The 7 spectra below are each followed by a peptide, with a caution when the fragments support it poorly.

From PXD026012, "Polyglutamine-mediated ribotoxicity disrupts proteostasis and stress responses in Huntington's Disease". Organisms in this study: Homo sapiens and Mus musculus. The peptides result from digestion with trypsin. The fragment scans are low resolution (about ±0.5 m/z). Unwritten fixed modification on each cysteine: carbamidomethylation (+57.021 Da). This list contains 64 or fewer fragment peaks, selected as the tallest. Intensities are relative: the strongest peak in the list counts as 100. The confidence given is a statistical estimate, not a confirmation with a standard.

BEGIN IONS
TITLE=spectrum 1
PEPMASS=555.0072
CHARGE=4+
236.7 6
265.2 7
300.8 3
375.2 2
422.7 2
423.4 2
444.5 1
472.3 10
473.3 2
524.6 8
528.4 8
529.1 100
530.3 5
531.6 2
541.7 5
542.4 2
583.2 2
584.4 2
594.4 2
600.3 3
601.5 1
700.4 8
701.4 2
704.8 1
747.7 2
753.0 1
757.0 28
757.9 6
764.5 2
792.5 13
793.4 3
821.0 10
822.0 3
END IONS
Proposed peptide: unidentified

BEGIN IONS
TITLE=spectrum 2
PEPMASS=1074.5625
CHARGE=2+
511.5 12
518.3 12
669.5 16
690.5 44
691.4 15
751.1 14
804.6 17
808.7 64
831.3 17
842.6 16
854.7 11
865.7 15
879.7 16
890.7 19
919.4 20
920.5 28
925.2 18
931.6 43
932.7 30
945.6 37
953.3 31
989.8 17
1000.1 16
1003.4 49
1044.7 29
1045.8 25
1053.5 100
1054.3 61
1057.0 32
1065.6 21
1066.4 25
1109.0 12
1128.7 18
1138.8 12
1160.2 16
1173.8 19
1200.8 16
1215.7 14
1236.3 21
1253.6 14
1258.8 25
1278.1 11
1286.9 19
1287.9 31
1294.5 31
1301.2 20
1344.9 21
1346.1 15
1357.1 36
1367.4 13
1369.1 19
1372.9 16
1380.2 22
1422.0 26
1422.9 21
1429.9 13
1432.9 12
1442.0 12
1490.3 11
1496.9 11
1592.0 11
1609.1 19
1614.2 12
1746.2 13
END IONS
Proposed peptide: [+43.0058]-TVLELQYVLDKLGDDEVR
Confidence in the match: moderate
Labelled peaks: y4+ (518.3), y6+ (690.5), y8+ (931.6), y11+ (1258.8), y12+ (1422.0), y16++ (953.3), b7+ (890.7), b8+ (989.8), b15+ (1746.2), b10-NH3+ (1200.8), b12-NH3+ (1442.0), prec-H2O++ (1065.6), y6+ 13C (691.4), y8+ 13C (932.7), y12+ 13C (1422.9)

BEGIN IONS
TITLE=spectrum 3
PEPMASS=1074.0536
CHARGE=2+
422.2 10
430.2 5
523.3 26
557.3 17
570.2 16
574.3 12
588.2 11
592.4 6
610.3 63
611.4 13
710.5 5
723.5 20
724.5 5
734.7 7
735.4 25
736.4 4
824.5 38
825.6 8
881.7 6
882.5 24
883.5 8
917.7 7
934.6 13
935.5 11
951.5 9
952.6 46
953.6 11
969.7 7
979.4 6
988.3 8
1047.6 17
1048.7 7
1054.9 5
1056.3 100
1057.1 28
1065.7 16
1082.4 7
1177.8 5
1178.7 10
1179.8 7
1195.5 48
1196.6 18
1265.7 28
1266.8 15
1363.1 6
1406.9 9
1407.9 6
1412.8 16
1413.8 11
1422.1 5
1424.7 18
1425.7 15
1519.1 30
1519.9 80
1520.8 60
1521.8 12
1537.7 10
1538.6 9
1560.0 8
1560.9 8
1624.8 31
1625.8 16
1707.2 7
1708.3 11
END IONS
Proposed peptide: [+43.0058]-EAVSSAFFSLLQTLSTQFK
Confidence in the match: high
Monoisotopic mass: 2146.0946 Da; Precursor mass error: -0.9 ppm; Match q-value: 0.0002
Labelled peaks: y3+ (422.2), y4+ (523.3), y5+ (610.3), y6+ (723.5), y7+ (824.5), y8+ (952.6), y10+ (1178.7), y11+ (1265.7), y12+ (1412.8), y13+ (1560.0), y18++ (988.3), b4+ (430.2), b6+ (588.2), b7+ (735.4), b8+ (882.5), b10+ (1082.4), b11+ (1195.5), b13+ (1424.7), b14+ (1537.7), b15+ (1624.8), y5-H2O+ (592.4), y8-H2O+ (934.6), y9-H2O+ (1047.6), b6-H2O+ (570.2), b9-H2O+ (951.5), b11-H2O+ (1177.8), b13-H2O+ (1406.9), b14-H2O+ (1519.9), y5+ 13C (611.4), y6+ 13C (724.5), b7+ 13C (736.4), y7+ 13C (825.6), b8+ 13C (883.5), y8+ 13C (953.6), y10+ 13C (1179.8), b11+ 13C (1196.6), y11+ 13C (1266.8), b13-H2O+ 13C (1407.9), y12+ 13C (1413.8), b13+ 13C (1425.7), b14-H2O+ 13C (1520.8), b14+ 13C (1538.6), y13+ 13C (1560.9), b15+ 13C (1625.8)

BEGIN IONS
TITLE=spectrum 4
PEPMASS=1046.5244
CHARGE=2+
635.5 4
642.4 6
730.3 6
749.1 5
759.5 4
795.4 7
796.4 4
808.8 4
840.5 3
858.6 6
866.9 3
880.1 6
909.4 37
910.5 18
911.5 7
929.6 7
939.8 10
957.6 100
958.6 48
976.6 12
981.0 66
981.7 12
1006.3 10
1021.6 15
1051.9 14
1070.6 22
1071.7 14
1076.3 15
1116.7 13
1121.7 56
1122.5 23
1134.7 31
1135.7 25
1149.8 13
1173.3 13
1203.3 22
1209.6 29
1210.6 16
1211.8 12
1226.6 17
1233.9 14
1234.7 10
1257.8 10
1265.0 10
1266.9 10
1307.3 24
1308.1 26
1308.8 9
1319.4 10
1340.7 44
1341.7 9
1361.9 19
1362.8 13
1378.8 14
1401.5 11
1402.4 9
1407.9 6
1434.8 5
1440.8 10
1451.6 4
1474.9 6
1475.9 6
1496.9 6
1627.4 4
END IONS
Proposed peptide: VAASCGAIQYIPTELDQVR picked at isotope +1
Confidence in the match: very low
Competing matches: VAASCGAIQYIPTELDQ[+0.9840]VR (very low)
Labelled peaks, taking the likeliest candidate: y6+ (759.5), y8+ (957.6), y9+ (1070.6), y10+ (1233.9), y11+ (1361.9), y12+ (1474.9), b9+ (858.6), b10+ (1021.6), b11+ (1134.7), b9-H2O+ (840.5), b11-H2O+ (1116.7), y8+ 13C (958.6), y9+ 13C (1071.7), b11+ 13C (1135.7), y10+ 13C (1234.7), y11+ 13C (1362.8), y12+ 13C (1475.9)

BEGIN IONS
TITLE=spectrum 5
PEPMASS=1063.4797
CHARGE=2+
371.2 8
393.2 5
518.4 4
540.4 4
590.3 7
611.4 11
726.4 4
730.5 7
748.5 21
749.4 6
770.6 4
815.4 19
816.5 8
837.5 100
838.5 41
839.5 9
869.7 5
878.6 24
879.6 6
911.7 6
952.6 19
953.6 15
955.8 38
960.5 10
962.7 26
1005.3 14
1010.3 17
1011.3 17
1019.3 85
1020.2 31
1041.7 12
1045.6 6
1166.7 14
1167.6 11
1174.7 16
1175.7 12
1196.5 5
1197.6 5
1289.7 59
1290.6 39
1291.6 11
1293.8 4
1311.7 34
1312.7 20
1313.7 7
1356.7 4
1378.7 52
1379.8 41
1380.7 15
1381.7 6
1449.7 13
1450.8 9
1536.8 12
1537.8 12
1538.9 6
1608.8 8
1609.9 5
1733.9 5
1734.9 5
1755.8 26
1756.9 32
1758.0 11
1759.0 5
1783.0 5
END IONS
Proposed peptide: TDKSSASAPDVDDPEAFPALA + a sodium ion in place of a proton (+21.982 Da) (site open)
Confidence in the match: high
Labelled peaks: y4+ (371.2), y5+ (518.4), y8+ (837.5), y9+ (952.6), y11+ (1166.7), y13+ (1378.7), y14+ (1449.7), y15+ (1536.8), y19++ (955.8), b6+ (590.3), b8+ (748.5), b10+ (960.5), b12+ (1174.7), b13+ (1289.7), b16+ (1608.8), b17+ (1755.8), b17++ (878.6), b19++ (962.7), b20++ (1019.3), b8-H2O+ (730.5), b11-H2O+ (1041.7), b8+ 13C (749.4), y8+ 13C (838.5), y11+ 13C (1167.6), b12+ 13C (1175.7), b13+ 13C (1290.6), y13+ 13C (1379.8), y14+ 13C (1450.8), b16+ 13C (1609.9), b17+ 13C (1756.9)

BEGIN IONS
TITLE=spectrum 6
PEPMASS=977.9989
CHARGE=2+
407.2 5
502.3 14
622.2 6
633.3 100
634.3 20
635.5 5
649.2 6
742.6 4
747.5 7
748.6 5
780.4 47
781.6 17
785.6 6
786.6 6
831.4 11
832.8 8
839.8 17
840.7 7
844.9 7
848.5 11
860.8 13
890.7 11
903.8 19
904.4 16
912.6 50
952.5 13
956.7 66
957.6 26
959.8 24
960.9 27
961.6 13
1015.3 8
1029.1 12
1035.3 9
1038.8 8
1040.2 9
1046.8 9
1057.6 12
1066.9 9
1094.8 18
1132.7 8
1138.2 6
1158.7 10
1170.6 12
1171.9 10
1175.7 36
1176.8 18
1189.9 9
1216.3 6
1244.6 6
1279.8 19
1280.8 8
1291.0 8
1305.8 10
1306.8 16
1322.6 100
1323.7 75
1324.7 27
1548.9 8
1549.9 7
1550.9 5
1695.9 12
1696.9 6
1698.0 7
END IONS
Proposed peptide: K[+43.0058]LTGKDVNFEFPEFQL
Confidence in the match: very low
Competing matches: KLTGK[+43.0058]DVNFEFPEFQL (very low); [+43.0058]-KLTGKDVNFEFPEFQL (very low)
The fragments leave the site open.
Labelled peaks, taking the likeliest candidate: y3+ (407.2), y5+ (633.3), y6+ (780.4), y9+ (1170.6), b9+ (1046.8), b10+ (1175.7), b11+ (1322.6), b13+ (1548.9), b14+ (1695.9), b14++ (848.5), b15++ (912.6), b10-NH3+ (1158.7), b11-NH3+ (1305.8), y5+ 13C (634.3), y6+ 13C (781.6), b10+ 13C (1176.8), b11+ 13C (1323.7), b13+ 13C (1549.9), b14+ 13C (1696.9)

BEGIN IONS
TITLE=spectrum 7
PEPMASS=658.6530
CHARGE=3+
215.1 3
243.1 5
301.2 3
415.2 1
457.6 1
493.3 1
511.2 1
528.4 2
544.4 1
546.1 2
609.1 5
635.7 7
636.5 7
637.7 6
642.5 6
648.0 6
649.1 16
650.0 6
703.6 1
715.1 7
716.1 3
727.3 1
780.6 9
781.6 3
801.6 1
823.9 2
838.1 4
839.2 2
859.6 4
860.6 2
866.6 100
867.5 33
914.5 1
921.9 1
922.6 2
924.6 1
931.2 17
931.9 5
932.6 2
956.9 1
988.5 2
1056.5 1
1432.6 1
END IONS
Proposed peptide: unassigned